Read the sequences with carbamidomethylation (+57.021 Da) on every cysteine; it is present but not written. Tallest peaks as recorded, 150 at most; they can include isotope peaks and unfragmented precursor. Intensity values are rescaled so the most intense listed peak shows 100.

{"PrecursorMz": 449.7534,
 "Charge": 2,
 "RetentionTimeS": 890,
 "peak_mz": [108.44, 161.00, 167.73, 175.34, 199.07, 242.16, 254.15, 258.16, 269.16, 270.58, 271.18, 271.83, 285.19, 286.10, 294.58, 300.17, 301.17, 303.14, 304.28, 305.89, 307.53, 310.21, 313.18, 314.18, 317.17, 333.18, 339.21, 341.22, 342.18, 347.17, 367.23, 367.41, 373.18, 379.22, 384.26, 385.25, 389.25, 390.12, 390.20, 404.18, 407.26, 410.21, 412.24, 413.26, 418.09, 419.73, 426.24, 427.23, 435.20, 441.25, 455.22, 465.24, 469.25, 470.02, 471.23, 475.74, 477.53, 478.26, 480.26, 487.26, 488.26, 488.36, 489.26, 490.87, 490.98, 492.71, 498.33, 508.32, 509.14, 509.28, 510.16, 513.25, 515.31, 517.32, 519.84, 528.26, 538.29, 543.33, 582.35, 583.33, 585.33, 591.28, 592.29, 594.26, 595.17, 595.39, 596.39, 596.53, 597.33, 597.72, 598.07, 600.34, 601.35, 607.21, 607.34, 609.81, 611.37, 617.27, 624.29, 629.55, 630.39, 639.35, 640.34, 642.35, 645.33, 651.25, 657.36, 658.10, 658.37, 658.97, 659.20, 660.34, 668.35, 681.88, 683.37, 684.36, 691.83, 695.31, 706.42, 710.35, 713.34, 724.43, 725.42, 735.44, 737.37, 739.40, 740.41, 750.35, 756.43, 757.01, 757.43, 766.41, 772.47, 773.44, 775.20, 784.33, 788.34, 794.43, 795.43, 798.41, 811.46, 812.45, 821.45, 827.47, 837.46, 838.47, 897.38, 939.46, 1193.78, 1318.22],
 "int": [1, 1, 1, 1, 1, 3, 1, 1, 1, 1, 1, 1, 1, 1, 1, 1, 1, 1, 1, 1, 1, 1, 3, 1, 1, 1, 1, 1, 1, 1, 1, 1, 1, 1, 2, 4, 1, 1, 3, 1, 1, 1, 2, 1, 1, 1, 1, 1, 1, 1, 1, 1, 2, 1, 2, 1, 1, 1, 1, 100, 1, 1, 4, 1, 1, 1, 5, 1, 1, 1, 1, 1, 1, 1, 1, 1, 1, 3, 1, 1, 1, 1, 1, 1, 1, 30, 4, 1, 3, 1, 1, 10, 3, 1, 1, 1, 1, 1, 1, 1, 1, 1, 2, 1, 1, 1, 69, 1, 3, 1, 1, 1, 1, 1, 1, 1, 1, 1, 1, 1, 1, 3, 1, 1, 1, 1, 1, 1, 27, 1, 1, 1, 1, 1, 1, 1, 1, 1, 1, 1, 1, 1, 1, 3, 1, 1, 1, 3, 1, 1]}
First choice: AAVGLPGASR (99%)
Chemical formula: C38H67N13O12
Calculated mass: 897.5032 Da
Error: -12.2 ppm
Share of listed intensity explained: 63%
Taxon: Periconia digitata
Order not shown by the fragments: A8-R10
Fragment matches: 333.18: y3 | 341.22: AVGL internal | 367.23: VGLP internal | 373.18: y4-NH3 | 390.20: y4 | 469.25: y5-H2O | 487.26: y5 | 488.26: y5 13C | 600.34: y6 | 601.35: y6 13C | 639.35: y7-H2O | 640.34: y7-NH3 | 657.36: y7 | 658.37: y7 13C | 739.40: y8-NH3 | 740.41: y8-NH3 13C | 756.43: y8 | 757.43: y8 13C | 827.47: y9

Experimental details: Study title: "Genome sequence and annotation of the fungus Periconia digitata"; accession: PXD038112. Organism(s): Periconia digitata. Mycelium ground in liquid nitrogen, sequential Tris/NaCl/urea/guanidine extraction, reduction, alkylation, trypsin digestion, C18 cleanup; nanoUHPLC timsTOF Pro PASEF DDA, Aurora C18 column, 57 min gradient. Experimental condition: strain: Y3 (CNCM I-4278); material: mycelium. Protease used: trypsin. Data were collected on timsTOF Pro.